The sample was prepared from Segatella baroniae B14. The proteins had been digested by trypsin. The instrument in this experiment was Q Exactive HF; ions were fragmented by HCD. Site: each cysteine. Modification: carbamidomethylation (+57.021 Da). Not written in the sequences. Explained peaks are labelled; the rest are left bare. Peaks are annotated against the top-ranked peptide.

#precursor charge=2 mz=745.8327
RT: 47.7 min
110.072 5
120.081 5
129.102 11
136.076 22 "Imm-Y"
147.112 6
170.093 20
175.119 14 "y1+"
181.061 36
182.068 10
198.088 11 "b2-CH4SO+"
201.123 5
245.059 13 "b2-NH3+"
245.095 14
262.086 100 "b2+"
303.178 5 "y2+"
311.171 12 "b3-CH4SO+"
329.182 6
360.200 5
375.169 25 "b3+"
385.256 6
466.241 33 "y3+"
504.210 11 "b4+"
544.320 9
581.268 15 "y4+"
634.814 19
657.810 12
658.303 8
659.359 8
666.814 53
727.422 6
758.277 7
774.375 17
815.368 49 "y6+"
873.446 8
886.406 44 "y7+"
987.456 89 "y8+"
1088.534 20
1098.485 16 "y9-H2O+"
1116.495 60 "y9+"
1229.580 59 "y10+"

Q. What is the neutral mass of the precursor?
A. 1489.651 Da. Working: subtract the proton mass 1.00728 from the m/z, then multiply by 2.

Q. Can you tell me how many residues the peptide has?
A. Peptide length = 12 residues.

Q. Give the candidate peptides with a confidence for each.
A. NM[+15.9949]LETAAYDYQR (99%)

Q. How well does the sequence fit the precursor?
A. The calculated m/z is 745.8326, so the error is +0.1 ppm.

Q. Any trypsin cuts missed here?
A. Missed sites: 0.